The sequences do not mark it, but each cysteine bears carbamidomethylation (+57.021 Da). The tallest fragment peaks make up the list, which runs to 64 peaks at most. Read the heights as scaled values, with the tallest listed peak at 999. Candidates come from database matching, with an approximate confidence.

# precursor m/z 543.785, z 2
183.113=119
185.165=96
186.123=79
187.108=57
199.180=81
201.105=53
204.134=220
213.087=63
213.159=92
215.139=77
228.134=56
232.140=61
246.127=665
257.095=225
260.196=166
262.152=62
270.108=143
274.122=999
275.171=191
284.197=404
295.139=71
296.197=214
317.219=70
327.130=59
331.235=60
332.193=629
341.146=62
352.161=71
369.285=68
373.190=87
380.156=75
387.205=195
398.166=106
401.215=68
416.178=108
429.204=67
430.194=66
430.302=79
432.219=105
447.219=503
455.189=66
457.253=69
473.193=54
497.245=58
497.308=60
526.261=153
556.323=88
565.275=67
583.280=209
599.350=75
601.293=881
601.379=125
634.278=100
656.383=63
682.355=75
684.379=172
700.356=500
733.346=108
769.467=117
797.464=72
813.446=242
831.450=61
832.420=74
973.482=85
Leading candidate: ICLVGPN(deam)GAGK (0.98)
PTMs: deamidation on N7 | Chemical formula: C46H79N13O15S | Theoretical neutral mass: 1085.5539 Da | Bonds covered: 8 of 10 | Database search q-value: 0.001 | Protein: ABC transporter (LMXM_19_0800, E9AS32) | Location: 418-428 | Protein's organism: Leishmania mexicana | Observed mass: 1085.555 Da
Peaks accounted for: b2+ 274.12 | y7+ 601.29 | a2+ 246.13 | y4+ 332.19 | y5+ 447.22 | y8+ 700.36 | y9+ 813.45 | y2+ 204.13 | b3+ 387.21 | y3+ 275.17 | GPN(deam) internal 270.11 | PN(deam)GAG internal 398.17 | LV-CO internal 185.17 | LV internal 213.16 | CLV internal 373.19 | y10+ 973.48 | y2-H2O+ 186.12 | y5-NH3+ 430.19 | PN(deam) internal 213.09 | PN(deam)GA internal 341.15 | GPN(deam)G internal 327.13 | y2-NH3+ 187.11

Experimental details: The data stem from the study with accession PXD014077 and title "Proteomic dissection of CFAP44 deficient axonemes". Biological source: Leishmania mexicana MHOM/GT/2001/U1103. Experimental condition: strain: MHOM/GT/2001/U1103 Cas9 T7; material: flagellar skeletons (axonemes) of promastigotes; genotype: parental (Cas9 T7); extract: detergent- and salt-insoluble flagellar skeleton fraction. Protease: trypsin. Instrument: Q Exactive, HCD.